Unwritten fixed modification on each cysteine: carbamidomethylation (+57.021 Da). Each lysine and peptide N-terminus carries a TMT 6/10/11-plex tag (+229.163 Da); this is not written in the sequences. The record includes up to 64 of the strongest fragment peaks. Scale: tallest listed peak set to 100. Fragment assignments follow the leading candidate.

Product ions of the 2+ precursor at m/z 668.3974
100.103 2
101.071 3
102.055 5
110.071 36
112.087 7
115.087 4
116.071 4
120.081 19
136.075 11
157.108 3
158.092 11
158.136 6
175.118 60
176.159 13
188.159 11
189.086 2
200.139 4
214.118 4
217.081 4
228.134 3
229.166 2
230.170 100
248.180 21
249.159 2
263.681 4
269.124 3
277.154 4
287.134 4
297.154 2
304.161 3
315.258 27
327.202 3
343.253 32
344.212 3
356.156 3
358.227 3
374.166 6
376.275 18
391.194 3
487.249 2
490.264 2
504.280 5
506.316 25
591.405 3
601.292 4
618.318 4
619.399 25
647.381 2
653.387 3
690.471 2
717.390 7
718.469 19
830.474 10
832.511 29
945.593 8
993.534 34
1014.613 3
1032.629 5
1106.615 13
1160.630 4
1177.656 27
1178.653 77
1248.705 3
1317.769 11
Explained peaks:
whole tag	230.17
y1	175.12
y8	993.53
b1	343.25
b5	832.51
a1	315.26
b3	619.40
b2	506.32
b4	718.47
Y immonium	136.08
y1-NH3	158.09
y7	830.47
b6	945.59
y6	717.39
R-NH3 immonium	112.09
y3-NH3	374.17
E immonium	102.06
y4	504.28
b7	1032.63
internal VN	214.12
internal SE	217.08
internal NL-CO	200.14
y5-NH3	601.29
y5	618.32
y2-NH3	287.13
internal YL	277.15
y3	391.19
internal NL	228.13
internal LVN	327.20
y1-H2O	157.11
a3	591.41
b7-H2O	1014.61
y2	304.16
internal SE-CO	189.09
internal YLVN	490.26
internal YL-CO	249.16
a4	690.47
y4-NH3	487.25
Match: IYLVNLSER (99%)
Molecular formula: C58[13C]4H103N14[15N]O17
Theoretical neutral mass: 1334.7761 Da
Matched intensity: 62%
Bond coverage: 8 of 8
Species: Nematostella vectensis
Specificity: one end was not made by the enzyme
Residues the ladder does not order: none

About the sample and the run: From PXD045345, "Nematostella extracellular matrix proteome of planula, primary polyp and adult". Organism: Nematostella vectensis. Sample conditions: material: decellularized mesoglea (extracellular matrix). Cleavage enzyme: trypsin. Spectra were acquired on Q Exactive.